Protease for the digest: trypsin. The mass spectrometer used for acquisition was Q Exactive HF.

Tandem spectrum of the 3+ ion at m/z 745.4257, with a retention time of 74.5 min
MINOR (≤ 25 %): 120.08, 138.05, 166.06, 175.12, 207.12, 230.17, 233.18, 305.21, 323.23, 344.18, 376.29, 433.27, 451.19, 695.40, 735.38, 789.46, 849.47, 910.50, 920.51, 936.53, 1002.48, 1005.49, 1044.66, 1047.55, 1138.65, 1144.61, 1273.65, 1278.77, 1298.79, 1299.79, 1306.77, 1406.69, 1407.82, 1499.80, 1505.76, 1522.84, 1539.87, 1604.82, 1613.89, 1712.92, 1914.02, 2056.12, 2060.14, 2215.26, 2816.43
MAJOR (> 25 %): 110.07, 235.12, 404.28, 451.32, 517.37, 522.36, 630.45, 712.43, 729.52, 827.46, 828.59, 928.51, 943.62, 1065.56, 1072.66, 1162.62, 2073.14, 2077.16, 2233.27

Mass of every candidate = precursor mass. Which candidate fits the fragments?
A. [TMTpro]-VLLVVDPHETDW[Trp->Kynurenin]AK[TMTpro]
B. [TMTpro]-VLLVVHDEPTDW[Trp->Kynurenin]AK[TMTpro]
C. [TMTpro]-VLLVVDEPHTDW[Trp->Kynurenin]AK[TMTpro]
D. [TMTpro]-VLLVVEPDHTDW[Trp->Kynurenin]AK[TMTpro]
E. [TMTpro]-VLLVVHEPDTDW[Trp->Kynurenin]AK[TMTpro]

Candidate C.

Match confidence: strong
Assignments: 110.07 is H immonium, 207.12 is int. PH-CO, 235.12 is int. PH, 305.21 is whole tag, 376.29 is a1, 404.28 is b1, 451.19 is int. PHTD, 451.32 is y1, 517.37 is b2, 522.36 is y2, 630.45 is b3, 695.40 is y3-NH3, 712.43 is y3, 729.52 is b4, 827.46 is y4, 828.59 is b5, 910.50 is y5-H2O, 928.51 is y5, 943.62 is b6, 1044.66 is a7, 1047.55 is y6-H2O, 1065.56 is y6, 1072.66 is b7, 1144.61 is y7-H2O, 1162.62 is y7, 1273.65 is y8-H2O, 1278.77 is a9, 1306.77 is b9, 1406.69 is y9, 1407.82 is b10, 1505.76 is y10, 1522.84 is b11, 1604.82 is y11, 1712.92 is b12